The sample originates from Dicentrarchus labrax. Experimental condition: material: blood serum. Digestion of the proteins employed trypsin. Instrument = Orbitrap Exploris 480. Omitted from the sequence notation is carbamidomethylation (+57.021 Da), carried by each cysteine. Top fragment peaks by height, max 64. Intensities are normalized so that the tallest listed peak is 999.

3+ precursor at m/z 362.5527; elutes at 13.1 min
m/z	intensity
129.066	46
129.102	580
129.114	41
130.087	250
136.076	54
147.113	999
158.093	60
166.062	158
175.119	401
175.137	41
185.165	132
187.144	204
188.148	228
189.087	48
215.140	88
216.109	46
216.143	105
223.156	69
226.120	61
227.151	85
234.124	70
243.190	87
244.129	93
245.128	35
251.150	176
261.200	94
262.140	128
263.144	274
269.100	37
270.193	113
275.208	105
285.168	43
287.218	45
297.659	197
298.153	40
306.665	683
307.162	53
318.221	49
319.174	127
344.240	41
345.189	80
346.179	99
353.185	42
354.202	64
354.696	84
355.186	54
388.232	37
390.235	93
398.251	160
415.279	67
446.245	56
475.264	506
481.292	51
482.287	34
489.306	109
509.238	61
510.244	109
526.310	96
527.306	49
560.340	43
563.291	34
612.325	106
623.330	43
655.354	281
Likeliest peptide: RIQQAVDKK - 99%
PTMs: none | Chemical formula: C46H84N16O14 | Mass error: +0.9 ppm | Explained intensity: 30% | Bonds covered: 7 of 8 | Observed mass: 1084.636 Da
What each peak is:
147.113 → y1 +K
275.208 → y2 +K
390.235 → y3 +D
489.306 → y4 +V
560.340 → y5 +A
270.193 → b2 +RI
398.251 → b3 +Q
526.310 → b4 +Q
129.102 → y1-18
130.087 → y1-17
129.114 → a1